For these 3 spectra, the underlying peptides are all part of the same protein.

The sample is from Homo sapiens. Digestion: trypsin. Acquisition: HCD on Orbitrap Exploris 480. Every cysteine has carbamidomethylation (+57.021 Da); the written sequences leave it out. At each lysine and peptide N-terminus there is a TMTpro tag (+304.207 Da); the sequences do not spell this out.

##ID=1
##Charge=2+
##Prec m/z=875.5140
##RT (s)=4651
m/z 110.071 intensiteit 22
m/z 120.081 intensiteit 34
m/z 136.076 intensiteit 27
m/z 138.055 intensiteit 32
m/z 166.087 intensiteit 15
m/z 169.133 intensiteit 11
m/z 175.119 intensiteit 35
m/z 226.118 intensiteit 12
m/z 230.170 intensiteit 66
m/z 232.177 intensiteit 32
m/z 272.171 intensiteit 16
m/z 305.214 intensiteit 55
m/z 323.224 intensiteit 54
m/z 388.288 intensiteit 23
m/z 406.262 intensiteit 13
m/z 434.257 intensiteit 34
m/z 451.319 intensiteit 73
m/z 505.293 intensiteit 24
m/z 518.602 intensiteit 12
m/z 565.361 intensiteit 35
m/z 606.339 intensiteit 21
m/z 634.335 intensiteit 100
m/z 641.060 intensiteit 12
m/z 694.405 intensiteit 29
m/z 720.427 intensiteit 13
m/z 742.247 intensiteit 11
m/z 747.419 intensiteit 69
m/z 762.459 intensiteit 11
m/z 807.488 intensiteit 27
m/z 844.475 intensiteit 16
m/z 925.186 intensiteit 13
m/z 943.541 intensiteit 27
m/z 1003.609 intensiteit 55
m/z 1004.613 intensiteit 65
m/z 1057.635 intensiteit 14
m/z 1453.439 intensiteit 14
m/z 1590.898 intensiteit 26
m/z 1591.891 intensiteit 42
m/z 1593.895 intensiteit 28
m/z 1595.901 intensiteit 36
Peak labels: {"y_1": 451.319, "y_2": 565.361, "y_3": 694.405, "y_4": 807.488, "y_6": 1003.609, "b_1": 434.257, "b_2": 505.293, "b_3": 634.335, "b_4": 747.419, "b_5": 844.475, "b_6": 943.541, "a_1": 406.262, "a_3": 606.339, "cleaved tag": 305.214, "y_6 isotope": 1004.613}
Proposed sequence: EAQ[+0.9840]LPVIENK, almost certain

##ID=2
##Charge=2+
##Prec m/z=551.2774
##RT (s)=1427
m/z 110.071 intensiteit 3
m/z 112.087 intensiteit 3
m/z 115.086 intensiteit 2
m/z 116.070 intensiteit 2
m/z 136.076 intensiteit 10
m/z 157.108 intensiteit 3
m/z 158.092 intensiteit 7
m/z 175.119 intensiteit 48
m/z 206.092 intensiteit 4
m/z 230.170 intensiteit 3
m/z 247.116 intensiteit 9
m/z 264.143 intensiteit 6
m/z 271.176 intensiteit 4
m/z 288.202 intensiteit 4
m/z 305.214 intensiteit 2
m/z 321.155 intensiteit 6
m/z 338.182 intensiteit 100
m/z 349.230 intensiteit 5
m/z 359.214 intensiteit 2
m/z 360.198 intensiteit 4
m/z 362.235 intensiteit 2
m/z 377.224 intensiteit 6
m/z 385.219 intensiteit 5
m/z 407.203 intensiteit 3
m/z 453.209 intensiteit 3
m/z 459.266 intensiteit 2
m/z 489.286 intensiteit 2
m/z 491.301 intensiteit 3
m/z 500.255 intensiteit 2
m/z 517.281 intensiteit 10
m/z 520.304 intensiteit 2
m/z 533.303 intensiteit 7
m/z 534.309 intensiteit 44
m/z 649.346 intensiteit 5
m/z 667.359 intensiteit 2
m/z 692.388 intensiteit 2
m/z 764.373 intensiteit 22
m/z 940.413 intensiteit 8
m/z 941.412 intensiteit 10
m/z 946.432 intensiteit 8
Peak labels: {"y_1": 175.119, "y_2": 338.182, "y_3": 453.209, "b_1": 362.235, "b_3": 520.304, "b_4": 649.346, "b_5": 764.373, "y_1-H2O": 157.108, "y_1-NH3": 158.092, "y_2-NH3": 321.155, "Imm-R-NH3": 112.087, "Imm-Y": 136.076, "cleaved tag": 305.214}
Proposed sequence: GTGEN[+0.9840]YR, almost certain

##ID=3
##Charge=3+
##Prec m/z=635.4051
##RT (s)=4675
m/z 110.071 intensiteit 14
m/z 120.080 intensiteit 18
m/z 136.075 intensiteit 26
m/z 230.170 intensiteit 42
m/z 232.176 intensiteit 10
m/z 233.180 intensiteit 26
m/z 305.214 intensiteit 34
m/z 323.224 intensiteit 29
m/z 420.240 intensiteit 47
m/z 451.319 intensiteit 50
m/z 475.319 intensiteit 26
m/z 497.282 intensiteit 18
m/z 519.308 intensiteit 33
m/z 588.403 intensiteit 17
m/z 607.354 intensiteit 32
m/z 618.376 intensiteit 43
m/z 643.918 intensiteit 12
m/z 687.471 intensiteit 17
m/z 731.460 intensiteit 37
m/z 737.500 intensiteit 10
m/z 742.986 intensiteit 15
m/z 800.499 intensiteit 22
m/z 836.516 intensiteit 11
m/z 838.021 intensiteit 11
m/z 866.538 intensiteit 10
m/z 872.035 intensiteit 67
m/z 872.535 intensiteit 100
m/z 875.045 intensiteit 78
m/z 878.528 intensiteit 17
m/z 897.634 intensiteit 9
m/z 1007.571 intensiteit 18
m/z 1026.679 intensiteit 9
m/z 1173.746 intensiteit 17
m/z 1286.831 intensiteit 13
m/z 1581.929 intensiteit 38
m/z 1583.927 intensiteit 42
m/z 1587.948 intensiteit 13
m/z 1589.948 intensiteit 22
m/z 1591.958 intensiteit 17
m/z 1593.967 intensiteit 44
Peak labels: {"y_1": 451.319, "y_3": 1026.679, "y_4": 1173.746, "y_5": 1286.831, "y_5²⁺": 643.918, "y_7²⁺": 742.986, "b_1": 420.240, "b_2": 519.308, "b_3": 618.376, "b_4": 731.460, "b_5": 878.528, "int(LFE[+14.0157]K)": 836.516, "Imm-F": 120.080, "cleaved tag": 305.214}
Proposed sequence: DVVLFE[+14.0157]KK, highly likely

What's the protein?
Plasminogen (PLG, P00747).

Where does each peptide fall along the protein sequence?
DVVLFEKK (90-97), GTGENYR (278-284), EAQLPVIENK (718-727).

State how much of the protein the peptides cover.
25 of 810 residues (3%).